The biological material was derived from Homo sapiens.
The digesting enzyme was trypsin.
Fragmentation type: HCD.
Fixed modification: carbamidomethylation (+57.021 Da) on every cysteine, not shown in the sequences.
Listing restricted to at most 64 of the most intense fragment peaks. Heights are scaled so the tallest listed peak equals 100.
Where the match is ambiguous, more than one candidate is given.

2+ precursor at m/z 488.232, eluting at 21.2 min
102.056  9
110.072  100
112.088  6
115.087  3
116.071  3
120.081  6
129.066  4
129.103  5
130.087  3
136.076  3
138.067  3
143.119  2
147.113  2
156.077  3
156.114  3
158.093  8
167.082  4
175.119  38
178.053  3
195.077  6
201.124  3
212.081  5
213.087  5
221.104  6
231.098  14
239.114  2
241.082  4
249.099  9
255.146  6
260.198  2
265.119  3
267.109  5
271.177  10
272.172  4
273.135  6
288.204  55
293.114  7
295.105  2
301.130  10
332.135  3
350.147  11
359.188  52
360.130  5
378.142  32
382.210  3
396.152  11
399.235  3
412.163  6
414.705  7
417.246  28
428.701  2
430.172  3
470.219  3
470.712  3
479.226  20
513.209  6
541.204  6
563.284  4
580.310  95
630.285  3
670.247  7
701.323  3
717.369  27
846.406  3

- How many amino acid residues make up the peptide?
  Peptide length = 7 residues.

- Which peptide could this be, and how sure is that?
  EEHYELR
Certainty: 99%

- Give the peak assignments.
  imm(H) (110.072), y4 (580.310), y2 (288.204), y5(2+) (359.188), y1 (175.119), b3-H2O (378.142), y3 (417.246), y5 (717.369), prec-H2O(2+) (479.226), a2 (231.098), b3 (396.152), internal HY (301.130), y2-NH3 (271.177), internal EH-H2O (249.099), a1 (102.056), y1-NH3 (158.093), b5-H2O (670.247), y6-H2O(2+) (414.705), internal YE (293.114), b4-H2O (541.204), internal HY-CO (273.135), internal EHY-H2O (412.163), imm(R-NH3) (112.088), internal EH (267.109), b2-H2O (241.082), y4-NH3 (563.284), internal EHY (430.172), imm(Y) (136.076), y3-H2O (399.235), internal YE-CO (265.119), y6 (846.406), internal EH-CO (239.114)